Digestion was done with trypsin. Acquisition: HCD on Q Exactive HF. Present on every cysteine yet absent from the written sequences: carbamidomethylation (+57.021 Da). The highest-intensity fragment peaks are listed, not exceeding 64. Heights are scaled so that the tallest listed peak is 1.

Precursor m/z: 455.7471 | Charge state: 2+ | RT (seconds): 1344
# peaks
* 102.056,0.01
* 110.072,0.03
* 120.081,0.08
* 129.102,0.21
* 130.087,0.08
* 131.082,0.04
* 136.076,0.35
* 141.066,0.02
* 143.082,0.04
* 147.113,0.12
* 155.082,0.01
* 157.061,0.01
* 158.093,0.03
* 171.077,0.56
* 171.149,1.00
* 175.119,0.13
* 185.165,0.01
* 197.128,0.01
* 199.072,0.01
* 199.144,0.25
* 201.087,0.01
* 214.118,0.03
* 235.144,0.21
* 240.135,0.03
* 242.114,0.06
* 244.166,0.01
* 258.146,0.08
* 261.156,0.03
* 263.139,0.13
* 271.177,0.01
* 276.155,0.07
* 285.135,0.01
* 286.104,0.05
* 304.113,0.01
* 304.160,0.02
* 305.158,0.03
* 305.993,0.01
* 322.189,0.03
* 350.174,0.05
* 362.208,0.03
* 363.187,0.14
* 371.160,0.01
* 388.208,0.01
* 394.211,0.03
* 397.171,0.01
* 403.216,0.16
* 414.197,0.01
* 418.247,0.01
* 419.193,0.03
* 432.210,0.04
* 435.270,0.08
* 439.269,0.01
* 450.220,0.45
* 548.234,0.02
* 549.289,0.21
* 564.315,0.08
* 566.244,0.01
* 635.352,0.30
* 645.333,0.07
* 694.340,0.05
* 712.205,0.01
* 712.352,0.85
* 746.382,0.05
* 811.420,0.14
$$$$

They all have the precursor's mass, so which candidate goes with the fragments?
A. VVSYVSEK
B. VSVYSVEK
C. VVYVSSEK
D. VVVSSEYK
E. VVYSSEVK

Answer: C

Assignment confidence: almost certain
Fragment ions: a2 at 171.15 | y6 at 712.35 | y4 at 450.22 | imm Y at 136.08 | b2 at 199.14 | y5 at 549.29 | y1-H2O at 129.10 | int. VY-CO at 235.14 | y7 at 811.42 | y3 at 363.19 | int. VY at 263.14 | y1 at 147.11 | y2-H2O at 258.15 | y1-NH3 at 130.09 | y2 at 276.16 | int. SSE-H2O at 286.10 | int. YVS at 350.17 | y6-H2O at 694.34 | y4-H2O at 432.21 | b3 at 362.21 | int. SSE at 304.11 | imm E at 102.06